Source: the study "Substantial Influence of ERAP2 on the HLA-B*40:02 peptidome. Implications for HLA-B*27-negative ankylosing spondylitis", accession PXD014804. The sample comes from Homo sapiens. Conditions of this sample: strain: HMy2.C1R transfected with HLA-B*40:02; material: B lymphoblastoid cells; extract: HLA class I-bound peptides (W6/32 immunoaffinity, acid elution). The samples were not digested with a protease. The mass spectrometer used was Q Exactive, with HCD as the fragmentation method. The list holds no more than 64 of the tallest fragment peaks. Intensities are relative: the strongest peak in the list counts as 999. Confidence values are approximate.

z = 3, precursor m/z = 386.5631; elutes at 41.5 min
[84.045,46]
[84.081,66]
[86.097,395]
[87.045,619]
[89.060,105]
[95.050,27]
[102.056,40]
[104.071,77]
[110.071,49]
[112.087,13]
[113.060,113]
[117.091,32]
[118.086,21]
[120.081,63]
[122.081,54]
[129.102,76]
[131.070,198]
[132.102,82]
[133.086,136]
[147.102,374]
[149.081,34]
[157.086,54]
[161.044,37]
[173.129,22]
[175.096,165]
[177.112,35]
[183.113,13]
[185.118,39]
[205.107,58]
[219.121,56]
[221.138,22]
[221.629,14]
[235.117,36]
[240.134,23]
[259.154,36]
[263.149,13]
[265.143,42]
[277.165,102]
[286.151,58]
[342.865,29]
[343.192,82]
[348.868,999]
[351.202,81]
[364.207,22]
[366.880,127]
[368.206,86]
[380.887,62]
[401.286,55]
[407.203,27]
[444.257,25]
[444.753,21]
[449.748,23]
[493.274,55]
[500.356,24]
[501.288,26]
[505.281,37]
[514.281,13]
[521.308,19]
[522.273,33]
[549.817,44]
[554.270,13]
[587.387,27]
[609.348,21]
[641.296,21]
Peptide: RERESVLRL
Confidence: very strong, 99%
Elemental formula: C48H88N18O15; Calculated mass: 1156.6677 Da; Share of listed intensity explained: 17%; Bonds covered: 7 of 8; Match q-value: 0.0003; Protein's organism: Homo sapiens; Observed mass: 1156.667 Da; Order not shown by the fragments: L7-R8
Ion assignments: [(84.045, "Imm-E-H2O"), (86.097, "Imm-L/I"), (102.056, "Imm-E"), (112.087, "Imm-R-NH3"), (132.102, "y1"), (221.629, "b3++"), (286.151, "b2"), (380.887, "parent-NH3+++"), (401.286, "y3"), (500.356, "y4"), (501.288, "y8++"), (505.281, "b8-NH3++"), (554.270, "b4-NH3"), (587.387, "y5"), (641.296, "b5-NH3")]